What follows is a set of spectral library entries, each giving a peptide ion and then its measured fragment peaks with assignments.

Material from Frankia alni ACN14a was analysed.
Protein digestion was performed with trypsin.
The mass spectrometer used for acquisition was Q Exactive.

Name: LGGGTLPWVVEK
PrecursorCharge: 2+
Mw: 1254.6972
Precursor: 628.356
mass: [87.100, 110.072, 120.081, 129.103, 130.065, 130.086, 136.076, 143.118, 147.113, 159.076, 159.092, 169.097, 171.113, 175.119, 183.113, 183.149, 185.165, 186.124, 187.071, 187.108, 187.144, 197.129, 198.087, 199.144, 199.181, 201.123, 211.144, 215.102, 215.139, 216.098, 227.176, 228.135, 229.118, 240.135, 243.134, 254.149, 255.109, 256.142, 257.161, 258.145, 266.151, 273.118, 276.156, 283.176, 284.139, 285.156, 297.157, 301.114, 311.172, 314.182, 323.171, 330.128, 340.198, 341.180, 353.219, 355.212, 358.208, 368.193, 375.224, 379.216, 383.208, 386.204, 436.257, 453.284, 454.278, 471.293, 474.293, 481.279, 482.276, 496.289, 499.288, 520.263, 583.327, 595.354, 606.285, 610.351, 611.321, 660.372, 662.825, 693.371, 702.310, 739.410, 746.397, 750.394, 757.425, 768.403, 785.354, 803.417, 848.457, 849.458, 867.467, 870.510, 902.483, 971.558, 1028.586, 1067.586, 1085.601, 1124.616, 1125.599, 1142.619]
intensity: [3.0, 4.9, 7.5, 8.9, 3.6, 3.9, 2.9, 14.9, 11.7, 2.8, 3.8, 1.4, 35.3, 8.6, 3.1, 2.6, 2.6, 2.2, 1.4, 1.4, 1.5, 5.1, 4.9, 2.1, 4.3, 3.1, 2.5, 1.4, 5.7, 8.4, 2.8, 11.0, 3.3, 5.1, 5.6, 4.3, 14.8, 4.5, 4.0, 9.5, 2.2, 7.3, 13.3, 8.0, 19.9, 4.3, 2.3, 2.4, 5.0, 2.5, 6.0, 2.4, 9.7, 4.8, 1.4, 1.4, 9.8, 26.9, 22.2, 5.6, 31.6, 10.4, 5.7, 7.1, 6.0, 6.3, 15.0, 11.8, 15.5, 3.3, 2.7, 4.1, 2.4, 2.2, 1.4, 2.3, 11.2, 6.3, 2.0, 2.5, 2.5, 2.5, 1.5, 3.9, 100.0, 2.4, 3.1, 9.3, 1.4, 2.9, 2.1, 16.4, 3.4, 5.9, 4.4, 2.5, 11.3, 4.5, 1.9, 28.4]
ann: [null, null, null, "y1-H2O", null, "y1-NH3", null, "a2", "y1", "internal-GT", "immonium W", null, "b2", null, null, "internal-LP-CO", null, null, null, null, "internal-TL-CO", "internal-TL-H2O", "internal-GGT-H2O", "internal-VV", null, "internal-VE-CO", "internal-LP", null, "internal-TL", "internal-GGT", null, "b3", "internal-VE", null, null, null, null, "internal-PW-CO", "a4", "y2-H2O", null, "internal-GGGT", "y2", null, "internal-PW", "b4", null, null, null, null, null, null, null, null, null, null, "a5", "b5-H2O", "y3", "y6(2+)", "internal-PWV", "b5", null, null, null, "a6", "y4", "b6-H2O", "internal-PWVV", "internal-LPWV", "b6", null, null, null, null, null, "internal-PWVVE", "y5", null, null, null, "y6-H2O", null, null, "y6", null, null, null, null, null, null, "y7", null, "y8", "y9", "y10-H2O", "y10", "y11-H2O", "y11-NH3", "y11"]
Estimated confidence: secure, 99%

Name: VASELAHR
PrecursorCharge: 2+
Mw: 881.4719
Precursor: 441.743
mass: [70.066, 72.082, 84.082, 86.097, 102.055, 110.072, 112.088, 113.072, 115.087, 129.103, 141.066, 141.103, 143.118, 143.130, 157.109, 158.061, 158.093, 159.078, 159.092, 166.114, 169.099, 171.078, 171.113, 171.128, 175.119, 189.088, 197.573, 216.765, 217.083, 226.119, 240.135, 248.653, 253.166, 258.146, 264.113, 270.111, 270.192, 275.171, 288.119, 298.188, 304.169, 306.701, 312.181, 313.177, 326.979, 330.168, 347.688, 356.691, 363.244, 383.214, 387.193, 392.209, 411.277, 420.284, 432.289, 432.783, 433.225, 438.288, 456.291, 496.298, 552.358, 595.375, 612.398, 613.393, 625.336, 665.447, 707.474, 712.374, 783.416, 784.433]
intensity: [16.2, 100.0, 2.4, 14.9, 2.1, 11.5, 8.5, 2.9, 8.3, 7.2, 2.6, 2.7, 71.5, 2.7, 11.6, 3.2, 2.1, 2.8, 3.6, 2.3, 2.0, 2.0, 53.4, 2.6, 82.6, 9.9, 2.5, 2.5, 10.7, 2.3, 2.1, 5.3, 29.8, 7.2, 2.5, 2.7, 15.8, 2.2, 3.0, 2.6, 3.5, 2.7, 12.3, 3.5, 6.4, 3.1, 9.3, 23.2, 23.4, 36.5, 2.4, 15.1, 33.8, 6.7, 23.2, 57.1, 2.5, 2.2, 2.7, 37.3, 2.6, 6.8, 13.6, 2.4, 12.4, 7.9, 7.5, 40.0, 8.6, 2.1]
ann: [null, "immonium V", null, "immonium L/I", "immonium E", "immonium H", "immonium R-NH3", null, null, null, "internal-AS-H2O", null, "a2", null, "y1-H2O", null, "y1-NH3", "internal-AS", null, null, null, null, "b2", null, "y1", "internal-SE-CO", null, null, "internal-SE", null, "b3-H2O", "y4(2+)", null, "b3", null, "internal-ASE-H2O", null, null, "internal-ASE", null, "y5-H2O(2+)", null, "y2", "y5(2+)", null, "internal-SEL", "y6-H2O(2+)", "y6(2+)", null, "y3", "b4", "y7(2+)", null, null, null, null, "precursor-NH3(2+)", null, null, "y4", null, null, null, null, "y5", null, null, "y6", "y7", null]
Estimated confidence: secure, 99%

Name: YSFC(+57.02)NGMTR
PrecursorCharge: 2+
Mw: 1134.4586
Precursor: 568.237
mass: [84.045, 84.082, 86.097, 87.056, 91.055, 101.072, 102.056, 110.071, 112.087, 116.059, 116.071, 119.049, 120.081, 127.087, 129.102, 133.043, 136.076, 144.053, 147.044, 147.113, 158.093, 159.113, 165.103, 169.134, 173.092, 175.090, 175.119, 178.087, 185.166, 187.108, 191.118, 205.097, 207.113, 213.123, 223.108, 233.092, 235.108, 251.103, 258.144, 259.143, 275.080, 276.167, 280.111, 291.080, 303.177, 308.106, 332.103, 360.647, 361.143, 369.655, 380.160, 407.206, 415.197, 425.669, 434.675, 443.188, 464.229, 526.309, 527.302, 561.244, 563.299, 578.272, 589.235, 673.364, 674.355, 720.289, 721.278, 738.303, 744.394, 746.406, 749.266, 868.352, 877.451, 885.372, 947.473, 948.484, 954.395, 972.404, 982.384]
intensity: [1.9, 2.2, 7.9, 1.6, 1.7, 2.8, 1.4, 3.6, 1.8, 1.1, 1.1, 2.2, 64.2, 1.5, 3.6, 7.7, 100.0, 1.4, 1.4, 2.3, 2.0, 8.5, 10.6, 1.3, 1.2, 2.6, 14.8, 11.9, 2.4, 5.8, 1.1, 1.4, 11.8, 1.1, 35.7, 7.8, 3.0, 17.2, 4.3, 2.9, 2.1, 7.0, 2.5, 1.8, 1.5, 5.9, 1.8, 1.1, 2.0, 5.7, 6.3, 3.1, 1.2, 1.1, 1.8, 4.7, 15.1, 2.1, 1.3, 3.8, 1.8, 34.7, 1.1, 2.0, 2.1, 1.4, 5.8, 48.3, 2.6, 3.0, 1.6, 2.5, 2.0, 41.3, 1.2, 5.0, 4.7, 31.1, 2.8]
ann: [null, null, null, "immonium N", null, null, null, null, "immonium R-NH3", null, null, null, "immonium F", null, null, "immonium C(cam)", "immonium Y", null, null, null, "y1-NH3", null, null, null, null, null, "y1", null, null, null, null, null, "internal-SF-CO", null, "a2", "b2-H2O", "internal-SF", "b2", null, "y2-NH3", "internal-C(+57.02)N", "y2", "internal-FC(+57.02)-CO", null, null, "internal-FC(+57.02)", "internal-C(+57.02)NG", "y6-H2O(2+)", "y6-NH3(2+)", "y6(2+)", "b3-H2O", "y3", null, null, "y7-NH3(2+)", "y7(2+)", "y4", null, null, "y5-NH3", null, "y5", null, null, null, "y6-H2O", "y6-NH3", "y6", null, null, null, "y7-NH3", null, "y7", null, null, "y8-H2O", "y8", null]
Estimated confidence: secure, 99%

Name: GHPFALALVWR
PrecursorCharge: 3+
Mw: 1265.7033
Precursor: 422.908
mass: [110.072, 112.087, 115.087, 116.071, 120.081, 122.071, 127.087, 129.102, 130.065, 136.075, 150.066, 157.109, 157.134, 158.093, 159.092, 162.104, 167.093, 175.119, 178.061, 185.129, 185.165, 187.086, 190.097, 195.088, 199.181, 213.160, 217.133, 219.116, 221.103, 227.175, 229.109, 230.637, 235.119, 240.142, 241.629, 245.129, 258.160, 262.155, 263.151, 266.125, 275.660, 284.196, 286.155, 287.178, 289.657, 292.141, 298.171, 299.150, 301.164, 308.171, 312.168, 316.166, 327.145, 332.200, 333.193, 334.189, 344.172, 347.688, 351.211, 361.198, 379.209, 387.201, 401.251, 401.292, 411.213, 413.254, 429.249, 439.210, 443.241, 444.231, 460.267, 472.291, 482.252, 486.270, 500.289, 507.271, 510.247, 516.312, 532.435, 536.262, 556.327, 557.312, 573.351, 581.285, 595.335, 617.362, 623.331, 625.325, 627.353, 644.389, 666.370, 694.367, 712.434, 730.446, 757.476, 779.463, 807.449, 828.509, 975.580]
intensity: [15.4, 2.1, 2.4, 2.3, 5.1, 2.0, 3.5, 2.6, 6.1, 1.0, 1.8, 1.9, 20.6, 6.5, 12.3, 4.4, 8.8, 50.6, 9.1, 13.7, 13.2, 1.9, 3.3, 39.8, 16.9, 4.0, 9.7, 1.1, 1.2, 4.3, 3.4, 4.6, 3.1, 3.4, 3.4, 13.1, 2.8, 3.0, 3.5, 4.3, 1.9, 1.1, 4.9, 2.9, 3.2, 3.9, 7.2, 2.1, 1.9, 2.6, 3.3, 34.5, 6.3, 1.1, 2.3, 2.5, 21.6, 1.1, 1.7, 72.3, 3.0, 1.1, 3.6, 2.9, 4.5, 1.6, 8.6, 11.1, 4.6, 1.9, 100.0, 3.1, 9.7, 1.0, 6.1, 2.9, 55.1, 3.2, 1.7, 2.6, 1.1, 2.6, 65.3, 6.4, 10.6, 21.5, 31.1, 1.7, 2.5, 48.2, 10.5, 31.9, 2.4, 4.6, 3.2, 1.1, 5.3, 2.7, 1.2]
ann: ["immonium H", "immonium R-NH3", null, null, "immonium F", null, null, null, null, null, null, "y1-H2O", "internal-AL-CO", "y1-NH3", "immonium W", null, "a2", "y1", null, "internal-AL", "internal-LV-CO", null, null, "b2", null, "internal-LV", "internal-PF-CO", null, null, null, null, "y3(2+)", "internal-HP", null, null, "internal-PF", "internal-VW-CO", null, null, null, null, "internal-ALV", "internal-VW", "y4(2+)", null, "b3", null, null, null, null, "b6(2+)", "internal-PFA", null, "internal-FAL", null, null, "y2-NH3", "b7(2+)", null, "y2", null, null, null, null, "a4", null, "internal-PFAL", "b4", "y3-NH3", null, "y3", null, "a5", null, "internal-PFALA", null, "b5", null, null, null, "y4-NH3", null, "y4", null, "a6", null, "b6", null, null, "y5", "a7", "b7", null, null, "y6", null, "b8", "y7", "y8"]
Estimated confidence: secure, 99%

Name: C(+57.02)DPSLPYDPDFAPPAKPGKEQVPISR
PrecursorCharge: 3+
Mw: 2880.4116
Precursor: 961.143
mass: [213.087, 230.060, 233.128, 248.070, 252.172, 258.054, 259.037, 266.150, 270.181, 276.065, 280.166, 282.108, 297.193, 298.175, 344.128, 360.156, 373.117, 376.150, 389.149, 394.245, 395.194, 396.190, 403.195, 425.115, 431.193, 442.140, 447.187, 460.150, 464.216, 472.288, 473.206, 482.223, 489.236, 527.229, 545.239, 546.236, 555.223, 555.817, 571.360, 573.234, 574.231, 588.230, 619.869, 639.333, 655.310, 673.322, 699.420, 703.910, 710.375, 735.300, 752.436, 770.401, 780.930, 787.957, 806.333, 808.100, 824.428, 828.466, 861.491, 869.456, 918.998, 948.402, 958.518, 959.029, 967.200, 967.529, 1013.570, 1025.046, 1025.539, 1103.525, 1106.584, 1107.072, 1110.627, 1146.575, 1147.106, 1155.111, 1199.595, 1200.578, 1211.653, 1212.146, 1238.718, 1255.150, 1256.178, 1294.682, 1303.676, 1309.766, 1324.769, 1406.804, 1419.741, 1486.866, 1503.867, 1531.765, 1574.912, 1575.888, 1576.933, 1721.988, 1723.017, 1837.923, 1934.066, 1936.037]
intensity: [3.8, 9.7, 3.5, 4.4, 3.5, 1.7, 1.7, 1.7, 4.1, 40.6, 22.9, 4.5, 1.5, 9.2, 6.6, 6.1, 9.1, 20.4, 3.5, 24.6, 1.5, 1.3, 1.3, 1.4, 10.2, 29.7, 1.4, 14.8, 1.5, 12.6, 1.3, 3.2, 3.4, 9.1, 11.5, 4.8, 25.3, 8.0, 1.4, 26.8, 6.7, 4.3, 1.7, 1.3, 1.6, 10.1, 4.9, 4.6, 1.6, 5.8, 63.8, 7.5, 3.8, 8.2, 18.0, 3.1, 1.3, 3.4, 15.0, 6.5, 1.2, 2.9, 3.2, 4.0, 1.4, 100.0, 1.3, 7.4, 12.3, 3.2, 5.1, 8.6, 45.9, 5.4, 4.2, 94.0, 2.8, 1.8, 4.7, 7.6, 3.1, 3.8, 3.5, 1.5, 9.1, 3.4, 2.9, 9.3, 1.5, 3.1, 51.4, 1.7, 5.7, 5.3, 2.6, 4.1, 2.9, 1.8, 3.3, 1.3]
ann: ["internal-DP", null, null, "a2", null, "b2-H2O", null, "internal-APP", null, "b2", "internal-PSL-H2O", null, "internal-PAK", "internal-PSL", null, "internal-PDF", "b3", "internal-PYD", null, "internal-PPAK", null, null, null, null, "internal-PDFA", "b4-H2O", null, "b4", null, "y4", "internal-PYDP", null, "internal-LPYD", null, "a5", null, "b5-H2O", "y10(2+)", "y5", "b5", null, "internal-PYDPD", "y11(2+)", null, null, "internal-PSLPYD", "y6", "y13(2+)", null, "internal-PYDPDF", "y14(2+)", null, null, "y15(2+)", null, null, null, "y7", "y16(2+)", "y24(3+)", "y17(2+)", null, "y18-H2O(2+)", "y18-NH3(2+)", null, "y18(2+)", "y9", "y19(2+)", "y19(2+) M+1", null, "y20(2+)", null, "y10", "y21-NH3(2+)", null, "y21(2+)", null, null, "y22(2+)", "y22(2+) M+1", "y11", "y23(2+)", null, "y24-H2O(2+)", "y24(2+)", "y12", null, "y13", null, "y14-NH3", "y14", null, "y15", null, null, "y16", null, null, "y18", null]
Estimated confidence: secure, 99%

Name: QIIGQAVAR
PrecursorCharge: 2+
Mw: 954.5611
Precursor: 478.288
mass: [69.071, 70.066, 72.081, 83.061, 84.045, 84.081, 86.097, 87.080, 101.071, 102.055, 110.071, 112.087, 120.081, 127.050, 129.066, 129.102, 130.065, 136.076, 141.066, 143.117, 147.113, 155.045, 157.133, 158.092, 169.060, 169.134, 171.114, 172.071, 175.119, 183.149, 186.088, 187.144, 188.139, 196.145, 197.129, 199.180, 201.122, 202.082, 214.155, 216.378, 224.139, 225.123, 226.082, 229.129, 242.150, 246.156, 257.125, 258.143, 262.118, 263.660, 272.663, 276.155, 277.157, 283.102, 292.661, 299.172, 310.212, 314.118, 328.197, 331.131, 332.125, 337.224, 338.207, 345.224, 355.236, 356.191, 357.717, 364.189, 370.208, 384.712, 386.701, 395.227, 399.232, 400.685, 416.262, 460.221, 460.768, 461.207, 462.246, 469.283, 499.295, 522.305, 523.292, 527.290, 544.321, 563.295, 566.303, 584.315, 593.336, 594.323, 601.342, 613.384, 614.386, 658.366, 660.314, 697.398, 714.426, 715.290, 827.508]
intensity: [2.7, 11.9, 8.7, 3.1, 7.5, 6.2, 93.5, 1.3, 20.7, 3.5, 3.1, 3.7, 5.8, 1.2, 13.8, 9.2, 3.4, 4.5, 2.9, 3.5, 6.2, 1.3, 1.4, 3.1, 1.5, 8.9, 6.4, 4.4, 26.3, 2.8, 5.4, 3.0, 3.2, 69.5, 34.6, 3.0, 1.1, 3.6, 70.7, 1.1, 35.0, 4.7, 2.4, 4.3, 21.1, 14.2, 4.7, 1.3, 2.6, 5.0, 1.0, 1.5, 2.6, 1.3, 1.3, 8.0, 4.2, 2.2, 2.7, 2.9, 2.9, 6.2, 7.8, 11.9, 2.3, 3.0, 3.6, 2.6, 2.6, 4.6, 1.2, 1.3, 1.1, 1.1, 34.5, 4.4, 1.2, 10.2, 1.5, 51.1, 1.5, 1.3, 1.1, 4.0, 12.1, 2.6, 1.1, 11.0, 3.0, 1.2, 100.0, 2.6, 3.8, 14.1, 1.3, 2.7, 96.5, 1.0, 3.4]
ann: [null, null, "immonium V", null, "immonium Q-NH3", null, "immonium L/I", null, "a1", null, null, "immonium R-NH3", null, null, null, null, null, null, null, "internal-IG-CO", null, null, null, "y1-NH3", null, null, "internal-IG", null, "y1", null, "internal-GQ", null, null, null, null, null, null, null, "a2", null, "b2-H2O", "b2-NH3", null, "y2-NH3", "b2", "y2", "internal-GQA", null, null, null, "y5(2+)", null, null, null, "y6-NH3(2+)", "internal-IGQ", null, null, "y3-NH3", null, null, "b3-H2O", "b3-NH3", "y3", "b3", "internal-GQAV", "y7(2+)", null, "internal-IGQA", null, null, "b4-NH3", "y4-NH3", null, "y4", null, null, null, null, "precursor-H2O(2+)", null, "b5-H2O", "b5-NH3", "y5-NH3", "y5", null, null, "y6-NH3", "b6-H2O", "b6-NH3", "y6", null, null, null, null, "y7-NH3", "y7", null, "y8"]
Estimated confidence: secure, 99%